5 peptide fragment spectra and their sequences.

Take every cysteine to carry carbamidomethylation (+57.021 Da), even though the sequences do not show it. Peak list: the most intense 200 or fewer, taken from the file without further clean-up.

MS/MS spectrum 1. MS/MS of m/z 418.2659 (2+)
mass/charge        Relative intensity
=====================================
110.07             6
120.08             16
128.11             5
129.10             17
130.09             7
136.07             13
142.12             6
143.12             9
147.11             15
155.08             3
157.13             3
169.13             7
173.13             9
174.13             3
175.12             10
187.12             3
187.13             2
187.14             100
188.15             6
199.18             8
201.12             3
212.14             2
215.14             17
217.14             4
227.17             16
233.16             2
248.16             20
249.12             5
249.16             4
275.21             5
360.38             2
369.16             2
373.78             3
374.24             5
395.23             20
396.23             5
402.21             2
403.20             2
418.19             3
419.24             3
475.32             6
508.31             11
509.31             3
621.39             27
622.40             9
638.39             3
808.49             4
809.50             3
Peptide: TIILFTK
Certainty: fairly high, 90%
Mods: none
Precursor mass error: -5.1 ppm
Peak assignments: 120.08 -> imm(F); 129.10 -> y1-H2O; 130.09 -> y1-NH3; 147.11 -> y1; 187.14 -> a2; 188.15 -> a2 iso1; 199.18 -> internal-II-CO; 215.14 -> b2; 227.17 -> internal-II; 248.16 -> y2; 249.12 -> internal-FT; 374.24 -> internal-ILF; 395.23 -> y3; 396.23 -> y3 iso1; 508.31 -> y4; 509.31 -> y4 iso1; 621.39 -> y5; 622.40 -> y5 iso1

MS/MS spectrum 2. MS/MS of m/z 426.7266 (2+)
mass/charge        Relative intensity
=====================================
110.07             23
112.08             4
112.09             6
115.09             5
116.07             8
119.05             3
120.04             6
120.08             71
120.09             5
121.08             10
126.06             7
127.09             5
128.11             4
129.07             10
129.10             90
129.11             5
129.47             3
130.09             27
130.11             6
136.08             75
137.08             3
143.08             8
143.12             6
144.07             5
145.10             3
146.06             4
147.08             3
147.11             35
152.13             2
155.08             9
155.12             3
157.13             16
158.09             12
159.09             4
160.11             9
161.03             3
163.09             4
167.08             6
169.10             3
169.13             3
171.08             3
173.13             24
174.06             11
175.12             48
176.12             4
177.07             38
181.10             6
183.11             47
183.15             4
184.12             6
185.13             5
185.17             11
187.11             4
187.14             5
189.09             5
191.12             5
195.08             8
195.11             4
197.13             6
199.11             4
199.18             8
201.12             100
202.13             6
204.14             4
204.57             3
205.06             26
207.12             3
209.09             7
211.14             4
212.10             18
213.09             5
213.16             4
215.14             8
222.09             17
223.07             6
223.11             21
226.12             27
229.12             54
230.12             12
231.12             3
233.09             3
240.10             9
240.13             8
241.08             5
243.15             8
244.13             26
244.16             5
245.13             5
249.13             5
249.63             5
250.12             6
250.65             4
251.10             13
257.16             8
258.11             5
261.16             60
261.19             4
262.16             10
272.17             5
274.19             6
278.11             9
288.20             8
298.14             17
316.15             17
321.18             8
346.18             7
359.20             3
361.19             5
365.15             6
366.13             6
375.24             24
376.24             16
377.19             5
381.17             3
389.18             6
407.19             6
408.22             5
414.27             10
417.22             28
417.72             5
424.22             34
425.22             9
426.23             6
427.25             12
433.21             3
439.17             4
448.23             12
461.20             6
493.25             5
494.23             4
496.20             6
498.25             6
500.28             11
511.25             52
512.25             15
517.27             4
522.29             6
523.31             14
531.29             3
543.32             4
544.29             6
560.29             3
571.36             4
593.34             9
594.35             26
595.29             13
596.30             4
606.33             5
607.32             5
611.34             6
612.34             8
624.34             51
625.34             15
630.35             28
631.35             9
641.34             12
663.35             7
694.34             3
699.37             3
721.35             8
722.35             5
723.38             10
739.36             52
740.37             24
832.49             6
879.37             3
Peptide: LDLSYNK
Certainty: fairly high, 95%
Mods: none
Precursor mass error: -0.3 ppm
Peak assignments: 129.10 -> y1-H2O; 130.09 -> y1-NH3; 136.08 -> imm(Y); 137.08 -> imm(Y) iso1; 147.11 -> y1; 201.12 -> a2; 202.13 -> a2 iso1; 229.12 -> b2; 243.15 -> y2-H2O; 244.13 -> y2-NH3; 245.13 -> y2-NH3 iso1; 261.16 -> y2; 262.16 -> y2 iso1; 298.14 -> internal-DLS-H2O; 316.15 -> internal-DLS; 365.15 -> internal-SYN; 407.19 -> y3-NH3; 424.22 -> y3; 425.22 -> y3 iso1; 493.25 -> y4-H2O; 494.23 -> y4-NH3; 511.25 -> y4; 512.25 -> y4 iso1; 624.34 -> y5; 625.34 -> y5 iso1; 721.35 -> y6-H2O; 722.35 -> y6-H2O iso1; 739.36 -> y6; 740.37 -> y6 iso1

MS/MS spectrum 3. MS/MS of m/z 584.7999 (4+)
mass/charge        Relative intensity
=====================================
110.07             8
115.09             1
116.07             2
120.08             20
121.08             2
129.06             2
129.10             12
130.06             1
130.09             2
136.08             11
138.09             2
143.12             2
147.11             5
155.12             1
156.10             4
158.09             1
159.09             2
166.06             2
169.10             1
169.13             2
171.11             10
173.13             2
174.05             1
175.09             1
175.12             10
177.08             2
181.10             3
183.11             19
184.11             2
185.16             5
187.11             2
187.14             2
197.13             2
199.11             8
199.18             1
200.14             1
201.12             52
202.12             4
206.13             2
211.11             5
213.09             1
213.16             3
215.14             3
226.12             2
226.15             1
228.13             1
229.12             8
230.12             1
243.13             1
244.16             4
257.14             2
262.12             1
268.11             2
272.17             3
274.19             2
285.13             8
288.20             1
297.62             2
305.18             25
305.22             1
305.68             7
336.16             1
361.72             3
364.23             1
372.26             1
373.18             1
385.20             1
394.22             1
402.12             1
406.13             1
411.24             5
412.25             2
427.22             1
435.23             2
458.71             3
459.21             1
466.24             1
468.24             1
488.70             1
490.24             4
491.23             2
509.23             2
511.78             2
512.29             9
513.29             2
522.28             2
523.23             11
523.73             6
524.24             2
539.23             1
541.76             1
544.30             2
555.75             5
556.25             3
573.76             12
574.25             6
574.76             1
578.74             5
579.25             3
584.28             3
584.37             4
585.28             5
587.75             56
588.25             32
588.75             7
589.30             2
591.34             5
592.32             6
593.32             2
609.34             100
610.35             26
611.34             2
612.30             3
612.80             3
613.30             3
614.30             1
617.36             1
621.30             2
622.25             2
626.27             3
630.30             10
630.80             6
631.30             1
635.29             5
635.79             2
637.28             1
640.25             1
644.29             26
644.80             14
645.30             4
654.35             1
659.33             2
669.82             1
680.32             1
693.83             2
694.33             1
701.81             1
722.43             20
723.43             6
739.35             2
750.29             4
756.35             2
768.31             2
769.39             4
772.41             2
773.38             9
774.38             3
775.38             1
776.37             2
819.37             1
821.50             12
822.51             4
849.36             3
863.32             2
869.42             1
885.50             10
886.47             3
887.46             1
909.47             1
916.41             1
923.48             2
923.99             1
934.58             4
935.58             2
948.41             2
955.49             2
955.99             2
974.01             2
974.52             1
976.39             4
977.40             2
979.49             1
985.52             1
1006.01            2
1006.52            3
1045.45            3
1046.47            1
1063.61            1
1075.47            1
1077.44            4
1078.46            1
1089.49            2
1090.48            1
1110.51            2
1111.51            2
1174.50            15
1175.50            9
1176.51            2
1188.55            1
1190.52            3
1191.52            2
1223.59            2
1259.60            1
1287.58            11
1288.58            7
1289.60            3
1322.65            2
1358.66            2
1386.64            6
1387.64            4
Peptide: EVPTLDRADM[+15.9949]EELVIPTHVR
Certainty: fairly high, 90%
Mods: oxidation on M10
Precursor mass error: -5.9 ppm
Peak assignments: 110.07 -> imm(H); 158.09 -> y1-NH3; 169.13 -> internal-VP-CO; 171.11 -> internal-PT-CO; 175.12 -> y1; 181.10 -> internal-PT-H2O; 185.16 -> internal-LV-CO; 187.14 -> internal-TL-CO; 197.13 -> internal-VP; 199.11 -> internal-PT; 201.12 -> a2; 202.12 -> a2 iso1; 206.13 -> y3 2+; 211.11 -> b2-H2O; 213.16 -> internal-LV; 215.14 -> internal-TL; 229.12 -> b2; 230.12 -> b2 iso1; 243.13 -> internal-EL; 274.19 -> y2; 305.18 -> y5 2+; 305.68 -> y5 2+ iso1; 336.16 -> internal-PTH; 361.72 -> y6 2+; 394.22 -> y3-NH3; 406.13 -> internal-M[+15.9949]EE; 411.24 -> y3; 412.25 -> y3 iso1; 427.22 -> b4; 435.23 -> internal-PTHV; 512.29 -> y4; 591.34 -> y5-H2O; 592.32 -> y5-NH3; 593.32 -> y5-NH3 iso1; 609.34 -> y5; 610.35 -> y5 iso1; 611.34 -> y5 iso2; 637.28 -> b11 2+; 654.35 -> internal-PTLDRA; 701.81 -> b12 2+; 722.43 -> y6; 723.43 -> y6 iso1; 821.50 -> y7; 822.51 -> y7 iso1; 923.48 -> y16-CH4SO 2+; 923.99 -> y16-CH4SO 2+ iso1; 934.58 -> y8; 935.58 -> y8 iso1; 955.49 -> y16 2+; 955.99 -> y16 2+ iso1; 974.01 -> y17-CH4SO 2+; 974.52 -> y17-CH4SO 2+ iso1; 979.49 -> b9-H2O; 1006.01 -> y17 2+; 1006.52 -> y17 2+ iso1

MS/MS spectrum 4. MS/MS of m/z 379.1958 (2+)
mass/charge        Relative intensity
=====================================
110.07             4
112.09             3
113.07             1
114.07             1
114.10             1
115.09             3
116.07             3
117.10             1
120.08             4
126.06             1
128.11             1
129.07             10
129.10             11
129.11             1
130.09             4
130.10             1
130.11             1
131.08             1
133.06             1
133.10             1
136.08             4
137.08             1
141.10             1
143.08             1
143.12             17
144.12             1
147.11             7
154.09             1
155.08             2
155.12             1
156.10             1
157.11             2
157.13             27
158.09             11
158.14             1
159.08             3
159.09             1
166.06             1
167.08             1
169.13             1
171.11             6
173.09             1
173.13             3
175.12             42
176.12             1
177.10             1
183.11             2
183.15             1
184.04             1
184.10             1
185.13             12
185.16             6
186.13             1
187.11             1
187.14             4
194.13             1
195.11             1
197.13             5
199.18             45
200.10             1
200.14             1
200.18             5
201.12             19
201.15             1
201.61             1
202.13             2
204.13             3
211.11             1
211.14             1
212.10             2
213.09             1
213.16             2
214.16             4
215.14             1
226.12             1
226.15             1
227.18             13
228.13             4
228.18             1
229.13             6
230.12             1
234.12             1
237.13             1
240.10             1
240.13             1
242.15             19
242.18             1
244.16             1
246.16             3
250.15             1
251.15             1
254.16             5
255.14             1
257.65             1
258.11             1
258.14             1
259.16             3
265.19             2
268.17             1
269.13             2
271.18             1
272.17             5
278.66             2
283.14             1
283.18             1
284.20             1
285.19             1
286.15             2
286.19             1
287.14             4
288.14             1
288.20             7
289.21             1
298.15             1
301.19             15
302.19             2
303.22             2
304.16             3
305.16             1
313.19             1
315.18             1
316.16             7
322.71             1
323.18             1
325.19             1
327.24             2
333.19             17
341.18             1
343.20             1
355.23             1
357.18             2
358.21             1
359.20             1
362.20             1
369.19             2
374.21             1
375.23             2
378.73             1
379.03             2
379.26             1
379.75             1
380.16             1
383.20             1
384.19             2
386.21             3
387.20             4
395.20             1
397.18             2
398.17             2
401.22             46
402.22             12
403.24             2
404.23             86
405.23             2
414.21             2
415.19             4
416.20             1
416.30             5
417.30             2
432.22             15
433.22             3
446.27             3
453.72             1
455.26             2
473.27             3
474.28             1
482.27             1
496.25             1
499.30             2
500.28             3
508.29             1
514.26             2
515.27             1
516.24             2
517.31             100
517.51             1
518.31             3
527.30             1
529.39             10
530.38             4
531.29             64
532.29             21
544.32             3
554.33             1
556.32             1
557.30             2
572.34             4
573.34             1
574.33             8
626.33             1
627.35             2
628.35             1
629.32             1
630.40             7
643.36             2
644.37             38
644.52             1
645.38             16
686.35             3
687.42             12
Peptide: AEGVEPR
Certainty: fairly high, 90%
Mods: none
Precursor mass error: +0.6 ppm
Peak assignments: 112.09 -> imm(R-NH3); 129.11 -> imm(R); 157.11 -> y1-H2O; 158.09 -> y1-NH3; 173.09 -> a2; 175.12 -> y1; 176.12 -> y1 iso1; 240.10 -> b3-H2O; 254.16 -> y2-H2O; 255.14 -> y2-NH3; 258.11 -> b3; 272.17 -> y2; 357.18 -> b4; 383.20 -> y3-H2O; 384.19 -> y3-NH3; 401.22 -> y3; 402.22 -> y3 iso1; 482.27 -> y4-H2O; 500.28 -> y4; 557.30 -> y5; 686.35 -> y6

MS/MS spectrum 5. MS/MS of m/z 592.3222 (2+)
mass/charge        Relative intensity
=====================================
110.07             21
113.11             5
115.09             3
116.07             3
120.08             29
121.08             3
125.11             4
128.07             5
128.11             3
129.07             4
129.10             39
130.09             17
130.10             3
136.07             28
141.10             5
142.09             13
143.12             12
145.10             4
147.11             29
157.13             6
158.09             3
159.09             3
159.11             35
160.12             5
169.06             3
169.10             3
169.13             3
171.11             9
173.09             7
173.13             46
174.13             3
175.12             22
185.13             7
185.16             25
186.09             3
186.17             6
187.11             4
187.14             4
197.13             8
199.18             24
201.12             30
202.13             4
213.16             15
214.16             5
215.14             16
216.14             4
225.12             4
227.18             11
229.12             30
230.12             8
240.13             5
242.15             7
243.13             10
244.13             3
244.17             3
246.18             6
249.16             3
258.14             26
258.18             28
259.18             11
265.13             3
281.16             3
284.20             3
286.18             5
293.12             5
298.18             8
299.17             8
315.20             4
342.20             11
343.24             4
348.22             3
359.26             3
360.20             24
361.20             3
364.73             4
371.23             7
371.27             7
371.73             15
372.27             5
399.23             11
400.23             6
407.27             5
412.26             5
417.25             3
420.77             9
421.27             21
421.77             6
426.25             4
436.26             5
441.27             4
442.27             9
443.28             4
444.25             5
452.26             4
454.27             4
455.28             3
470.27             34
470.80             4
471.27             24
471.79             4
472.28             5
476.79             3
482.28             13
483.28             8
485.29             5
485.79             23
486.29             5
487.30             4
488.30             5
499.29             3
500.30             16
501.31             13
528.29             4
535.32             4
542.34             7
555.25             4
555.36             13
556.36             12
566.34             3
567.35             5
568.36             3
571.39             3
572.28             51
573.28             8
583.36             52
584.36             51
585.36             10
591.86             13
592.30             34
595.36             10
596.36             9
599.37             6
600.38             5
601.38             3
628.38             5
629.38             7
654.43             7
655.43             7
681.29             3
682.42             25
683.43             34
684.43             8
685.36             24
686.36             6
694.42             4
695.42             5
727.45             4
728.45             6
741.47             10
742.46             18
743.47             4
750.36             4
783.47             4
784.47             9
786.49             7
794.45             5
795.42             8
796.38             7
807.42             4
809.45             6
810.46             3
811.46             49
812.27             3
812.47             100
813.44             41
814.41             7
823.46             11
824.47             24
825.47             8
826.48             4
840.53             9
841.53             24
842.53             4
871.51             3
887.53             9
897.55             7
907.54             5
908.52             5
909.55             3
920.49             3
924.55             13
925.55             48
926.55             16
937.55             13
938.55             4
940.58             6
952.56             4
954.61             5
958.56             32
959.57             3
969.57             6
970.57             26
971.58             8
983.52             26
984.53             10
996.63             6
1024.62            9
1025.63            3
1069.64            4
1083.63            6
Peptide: SLGLQLPDGQR
Certainty: fairly high, 85%
Other contenders: another sequence or form - very low, 15%
Mods: none
Precursor mass error: -4.9 ppm
Peak assignments: 158.09 -> y1-NH3; 173.13 -> a2; 174.13 -> a2 iso1; 175.12 -> y1; 201.12 -> b2; 202.13 -> b2 iso1; 240.13 -> b3-H2O; 258.14 -> b3; 360.20 -> y3; 361.20 -> y3 iso1; 371.23 -> b4; 499.29 -> b5; 555.25 -> y5-NH3; 572.28 -> y5; 573.28 -> y5 iso1; 685.36 -> y6; 686.36 -> y6 iso1; 807.42 -> b8-NH3; 983.52 -> y9; 984.53 -> y9 iso1

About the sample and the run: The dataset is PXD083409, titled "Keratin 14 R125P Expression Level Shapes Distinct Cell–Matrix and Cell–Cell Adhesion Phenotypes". organism=Homo sapiens. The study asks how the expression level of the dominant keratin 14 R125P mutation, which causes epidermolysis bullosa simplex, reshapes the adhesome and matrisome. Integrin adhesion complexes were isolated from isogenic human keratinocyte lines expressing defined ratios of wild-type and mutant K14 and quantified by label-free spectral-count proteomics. Sample details: material: integrin adhesion complexes from keratinocytes; time: 72 h culture; extract: DTBP-crosslinked integrin adhesion complex isolation, in-gel trypsin digestion. Peptides were generated by digestion with trypsin. The spectra were recorded on Q Exactive HF.